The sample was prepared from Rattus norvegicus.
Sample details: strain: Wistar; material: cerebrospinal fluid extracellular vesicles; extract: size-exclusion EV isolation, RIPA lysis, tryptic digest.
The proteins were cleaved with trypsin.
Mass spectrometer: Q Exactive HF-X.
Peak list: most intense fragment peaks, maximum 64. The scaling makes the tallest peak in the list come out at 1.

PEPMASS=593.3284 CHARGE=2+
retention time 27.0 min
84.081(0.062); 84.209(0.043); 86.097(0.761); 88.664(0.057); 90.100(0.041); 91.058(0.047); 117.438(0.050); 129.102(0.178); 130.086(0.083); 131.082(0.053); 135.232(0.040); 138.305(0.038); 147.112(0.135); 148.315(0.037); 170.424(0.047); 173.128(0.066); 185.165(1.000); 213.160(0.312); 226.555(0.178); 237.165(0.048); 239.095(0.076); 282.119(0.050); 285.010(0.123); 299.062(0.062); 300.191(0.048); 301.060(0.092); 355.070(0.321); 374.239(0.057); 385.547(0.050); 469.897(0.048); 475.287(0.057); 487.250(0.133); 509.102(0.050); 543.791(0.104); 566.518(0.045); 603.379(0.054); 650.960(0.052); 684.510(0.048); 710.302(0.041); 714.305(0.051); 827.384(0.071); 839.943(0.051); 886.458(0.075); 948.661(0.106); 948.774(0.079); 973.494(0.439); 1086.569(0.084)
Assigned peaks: a2 185.17 | immonium L/I 86.10 | y9 973.49 | b2 213.16 | y1-18 129.10 | y1 147.11 | y9(2+) 487.25 | y10(2+) 543.79 | y10 1086.57 | y1-17 130.09 | y8 886.46 | immonium K-17 84.08 | y3 374.24 | y4 475.29 | y5 603.38 | b3 300.19
Candidate: VLSAD(-h2o)DKTNIK [low, 45%]; or VLSADD(-h2o)KTNIK [low, 45%]
Positional isomers that this scan does not fully resolve.
Precursor neutral mass: 1184.642 Da